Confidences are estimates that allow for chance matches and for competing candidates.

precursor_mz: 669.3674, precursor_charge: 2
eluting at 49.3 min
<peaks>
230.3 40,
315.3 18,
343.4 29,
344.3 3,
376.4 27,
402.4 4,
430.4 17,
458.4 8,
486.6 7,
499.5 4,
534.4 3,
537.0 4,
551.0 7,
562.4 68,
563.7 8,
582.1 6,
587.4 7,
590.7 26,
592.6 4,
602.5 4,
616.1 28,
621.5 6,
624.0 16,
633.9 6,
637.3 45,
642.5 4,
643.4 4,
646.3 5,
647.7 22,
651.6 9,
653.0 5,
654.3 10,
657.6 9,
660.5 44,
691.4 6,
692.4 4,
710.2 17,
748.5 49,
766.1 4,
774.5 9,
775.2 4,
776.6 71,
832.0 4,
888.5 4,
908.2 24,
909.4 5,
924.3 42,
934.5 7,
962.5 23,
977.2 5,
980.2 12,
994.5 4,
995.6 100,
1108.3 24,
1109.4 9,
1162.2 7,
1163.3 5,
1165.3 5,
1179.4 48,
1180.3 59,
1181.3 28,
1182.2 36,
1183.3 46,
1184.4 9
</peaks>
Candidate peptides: {"[+229.1629]-LSC[+57.0215]GEWK[+229.1629]": 0.99}
PTMs: a TMT 6/10/11-plex tag on the N-terminus, carbamidomethylation on C3 and a TMT 6/10/11-plex tag on K7
Molecular formula: C54[13C]8H98N12[15N]2O16S
Monoisotopic mass: 1336.7215 Da
Measured neutral mass: 1336.720 Da
Order not fixed by the main ion series: none
Fragment ions: 315.3: a1 | 343.4: b1 | 376.4: y1 | 402.4: a2 | 430.4: b2 | 562.4: y2 or a3 | 660.5: p-H2O 2+ | 691.4: y3 | 748.5: y4 | 776.6: b5 | 934.5: a6 | 962.5: b6 | 995.6: y6

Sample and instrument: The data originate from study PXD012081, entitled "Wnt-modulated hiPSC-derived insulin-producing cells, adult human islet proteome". This one is from Homo sapiens. Experimental condition: run type: fraction series; material: hiPSC-derived pancreatic endocrine cells and adult pancreatic islets (mixed in TMT pool); extract: basic pH reversed-phase peptide fraction. Proteolysis: trypsin. Fragmentation: CID; instrument: Orbitrap Fusion. Low-resolution MS/MS; allow 0.5 m/z on fragment masses.